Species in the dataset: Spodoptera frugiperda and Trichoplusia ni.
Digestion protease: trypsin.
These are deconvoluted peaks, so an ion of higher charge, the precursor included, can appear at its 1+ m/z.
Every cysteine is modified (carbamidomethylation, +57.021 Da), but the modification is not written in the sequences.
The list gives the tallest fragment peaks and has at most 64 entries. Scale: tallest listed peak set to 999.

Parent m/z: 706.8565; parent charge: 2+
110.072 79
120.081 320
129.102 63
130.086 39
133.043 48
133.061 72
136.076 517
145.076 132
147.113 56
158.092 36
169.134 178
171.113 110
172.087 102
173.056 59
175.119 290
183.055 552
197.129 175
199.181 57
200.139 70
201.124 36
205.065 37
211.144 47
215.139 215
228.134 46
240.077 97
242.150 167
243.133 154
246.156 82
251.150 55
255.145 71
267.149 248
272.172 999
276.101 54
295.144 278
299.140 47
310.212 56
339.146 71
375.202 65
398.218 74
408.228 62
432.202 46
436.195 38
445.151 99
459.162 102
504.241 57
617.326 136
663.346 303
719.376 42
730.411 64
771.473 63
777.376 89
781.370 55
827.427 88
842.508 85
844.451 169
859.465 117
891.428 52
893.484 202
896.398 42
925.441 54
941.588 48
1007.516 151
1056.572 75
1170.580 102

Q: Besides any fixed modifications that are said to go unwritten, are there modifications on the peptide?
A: No reportable modification.

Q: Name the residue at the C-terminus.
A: Arginine [R].

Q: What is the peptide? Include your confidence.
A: ELYYNILEEAR (confidence 0.99)

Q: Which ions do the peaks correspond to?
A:
y1 +R: 175.119
y2 +A: 246.156
y3 +E: 375.202
y4 +E: 504.241
y5 +L: 617.326
y6 +I: 730.411
y7 +N: 844.451
y8 +Y: 1007.516
y9 +Y: 1170.580
b2 +EL: 243.133
y1-NH3: 158.092
y7-NH3: 827.427
a2: 215.139
imm. Y: 136.076

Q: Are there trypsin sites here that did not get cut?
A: No, none.

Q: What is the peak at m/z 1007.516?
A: The signal at m/z 1007.516 is annotated y8: the last 8 residues (YNILEEAR), charge 1+.